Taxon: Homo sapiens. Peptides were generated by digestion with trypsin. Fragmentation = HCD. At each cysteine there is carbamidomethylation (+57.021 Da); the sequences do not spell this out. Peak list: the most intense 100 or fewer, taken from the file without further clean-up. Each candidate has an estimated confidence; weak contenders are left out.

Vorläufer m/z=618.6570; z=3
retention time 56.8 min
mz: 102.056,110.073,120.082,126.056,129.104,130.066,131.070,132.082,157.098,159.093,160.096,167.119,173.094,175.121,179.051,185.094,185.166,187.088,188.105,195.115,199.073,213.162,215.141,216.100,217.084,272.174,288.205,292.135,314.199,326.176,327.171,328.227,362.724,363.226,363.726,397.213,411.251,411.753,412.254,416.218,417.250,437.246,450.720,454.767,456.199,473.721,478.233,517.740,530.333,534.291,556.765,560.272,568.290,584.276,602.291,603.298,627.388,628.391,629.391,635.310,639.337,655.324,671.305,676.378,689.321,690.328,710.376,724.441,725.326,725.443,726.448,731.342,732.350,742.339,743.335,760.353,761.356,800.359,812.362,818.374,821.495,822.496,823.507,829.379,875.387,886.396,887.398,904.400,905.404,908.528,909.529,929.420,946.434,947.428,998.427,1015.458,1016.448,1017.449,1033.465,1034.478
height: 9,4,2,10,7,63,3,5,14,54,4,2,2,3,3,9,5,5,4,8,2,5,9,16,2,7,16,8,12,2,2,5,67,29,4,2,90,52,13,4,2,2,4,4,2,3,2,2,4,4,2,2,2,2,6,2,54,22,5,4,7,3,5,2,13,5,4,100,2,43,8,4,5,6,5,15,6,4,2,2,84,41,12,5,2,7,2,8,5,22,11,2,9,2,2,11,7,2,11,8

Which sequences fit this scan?
NTEKESAWSPPPIEIR [99%]

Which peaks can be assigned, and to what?
175.121 -> y1 +R; 288.205 -> y2 +I; 417.250 -> y3 +E; 530.333 -> y4 +I; 627.388 -> y5 +P; 314.199 -> y5++; 724.441 -> y6 +P; 362.724 -> y6++; 821.495 -> y7 +P; 411.251 -> y7++; 908.528 -> y8 +S; 454.767 -> y8++; 216.100 -> b2 +NT; 689.321 -> b6; 760.353 -> b7 +A; 946.434 -> b8 +W; 473.721 -> b8++; 1033.465 -> b9 +S; 199.073 -> b2-NH3; 584.276 -> b5-H2O; 671.305 -> b6-H2O; 742.339 -> b7-H2O; 1015.458 -> b9-H2O; 1016.448 -> b9-NH3; 188.105 -> a2; 157.098 -> int(SP-CO); 167.119 -> int(PP-CO); 185.094 -> int(SP); 195.115 -> int(PP); 217.084 -> int(ES); 416.218 -> int(KESA); 437.246 -> int(PPIE); 102.056 -> E immonium; 159.093 -> W immonium; 160.096 -> W immonium 13C; 363.226 -> y6++ 13C; 363.726 -> y6++ 13C2; 411.753 -> y7++ 13C; 412.254 -> y7++ 13C2; 628.391 -> y5 13C; 629.391 -> y5 13C2; 690.328 -> b6 13C; 725.443 -> y6 13C; 726.448 -> y6 13C2; 743.335 -> b7-H2O 13C; 761.356 -> b7 13C; 822.496 -> y7 13C; 823.507 -> y7 13C2; 909.529 -> y8 13C; 1017.449 -> b9-NH3 13C; 1034.478 -> b9 13C

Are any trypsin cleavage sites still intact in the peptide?
It contains 1, located after K4.